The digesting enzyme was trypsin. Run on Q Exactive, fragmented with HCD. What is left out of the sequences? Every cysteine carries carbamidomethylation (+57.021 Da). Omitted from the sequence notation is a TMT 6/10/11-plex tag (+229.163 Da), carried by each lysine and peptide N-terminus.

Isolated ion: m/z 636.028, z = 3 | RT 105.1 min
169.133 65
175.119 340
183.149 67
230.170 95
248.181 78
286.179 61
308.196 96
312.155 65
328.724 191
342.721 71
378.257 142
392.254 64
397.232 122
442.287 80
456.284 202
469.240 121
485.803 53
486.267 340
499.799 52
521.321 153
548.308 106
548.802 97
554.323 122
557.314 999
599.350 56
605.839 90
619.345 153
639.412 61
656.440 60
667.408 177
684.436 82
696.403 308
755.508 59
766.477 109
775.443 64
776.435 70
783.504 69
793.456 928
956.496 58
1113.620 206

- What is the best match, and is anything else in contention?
  RQGIVQSDPPIPVDR
Probability correct: 99%

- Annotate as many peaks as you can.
  m/z 175.12: y1
m/z 486.27: y4
m/z 599.35: y5
m/z 696.40: y6
m/z 793.46: y7
m/z 397.23: y7++
m/z 286.18: b3++
m/z 684.44: b4
m/z 342.72: b4++
m/z 783.50: b5
m/z 392.25: b5++
m/z 456.28: b6++
m/z 499.80: b7++
m/z 1113.62: b8
m/z 557.31: b8++
m/z 605.84: b9++
m/z 469.24: y4-NH3
m/z 775.44: y7-H2O
m/z 776.44: y7-NH3
m/z 554.32: b3-NH3
m/z 667.41: b4-NH3
m/z 766.48: b5-NH3
m/z 548.31: b8-H2O++
m/z 548.80: b8-NH3++
m/z 656.44: a4
m/z 755.51: a5
m/z 308.20: int(PPI)
m/z 312.16: int(PVD)
m/z 619.35: int(PPIPVD)
m/z 230.17: tag ion

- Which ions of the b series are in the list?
  b3, b4, b5, b6, b7, b8 and b9.

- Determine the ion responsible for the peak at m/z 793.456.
  m/z 793.456, ion y7, the last 7 residues (PPIPVDR), charge 1+.

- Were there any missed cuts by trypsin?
  Yes: after R1 (1 in all).